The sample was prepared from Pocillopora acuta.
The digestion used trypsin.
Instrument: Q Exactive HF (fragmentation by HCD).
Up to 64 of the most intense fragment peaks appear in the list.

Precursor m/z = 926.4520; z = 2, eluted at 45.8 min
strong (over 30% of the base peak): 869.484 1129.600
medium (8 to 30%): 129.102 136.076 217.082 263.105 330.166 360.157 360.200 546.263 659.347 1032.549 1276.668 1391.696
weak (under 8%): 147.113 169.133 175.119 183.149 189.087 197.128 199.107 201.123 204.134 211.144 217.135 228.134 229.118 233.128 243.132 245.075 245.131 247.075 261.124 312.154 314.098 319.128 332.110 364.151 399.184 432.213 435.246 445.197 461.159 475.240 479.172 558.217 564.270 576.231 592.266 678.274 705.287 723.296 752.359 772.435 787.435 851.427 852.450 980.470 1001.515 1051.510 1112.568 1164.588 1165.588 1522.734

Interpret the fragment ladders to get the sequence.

Neutral mass 1850.889 Da (precursor m/z 926.4520, 2+).

y-ion ladder, read starting at the C-terminus, from H2O plus a proton (19.018):
y1 175.119: +156.101 = R
y3 360.200: +185.081 = a gap that fits A + N, or G + Q (order open)
y(n) 546.263: +186.063 = a gap that fits W, or A + D, or E + G (order open)
y(n) 659.347: +113.084 = L/I
y(n) 772.435: +113.088 = L/I
y(n) 869.484: +97.049 = P
y(n) 1032.549: +163.065 = Y
y(n) 1129.600: +97.051 = P
y(n) 1276.668: +147.068 = F
y(n) 1391.696: +115.028 = D
y(n) 1522.734: +131.038 = M
Gap between the last y ion and the whole peptide (MH+): 329.16 = unidentified residues

With a proton (1.007) as the starting point, the b ladder from the N-terminus reads:
b2 217.082: +216.075 = a gap that fits D + T, or E + S (order open)
b3 330.166: +113.084 = L/I
b5 576.231: +246.065 = a gap that fits D + M (order open)
b6 723.296: +147.065 = F

These singly charged ions give only part of the sequence: {216.075}LMDFPYPLL{186.063}{185.081}R. Any L could be I.

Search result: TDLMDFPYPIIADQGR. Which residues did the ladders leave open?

216.075 Da is TD, whose residues add up to 216.075.
186.063 Da is AD, whose residues add up to 186.064.
185.081 Da is QG, whose residues add up to 185.080.
Whole peptide: calculated 1850.887 Da, measured 1850.889.

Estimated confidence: 0.99
What each peak is: 136.076 imm Y; 175.119 y1; 183.149 PI-CO internal; 189.087 a2; 201.123 DL-CO internal; 211.144 PI internal; 217.082 b2; 217.135 LM-CO internal; 229.118 DL internal; 233.128 PY-CO internal; 245.131 LM internal; 247.075 MD internal; 261.124 PY internal; 263.105 DF internal; 312.154 b3-H2O; 330.166 b3; 360.157 DLM internal; 360.200 y3; 435.246 y8^2; 546.263 y5; 558.217 b5-H2O; 576.231 b5; 659.347 y6; 705.287 b6-H2O; 723.296 b6; 772.435 y7; 852.450 y8-NH3; 869.484 y8; 1032.549 y9; 1112.568 y10-NH3; 1129.600 y10; 1276.668 y11; 1391.696 y12; 1522.734 y13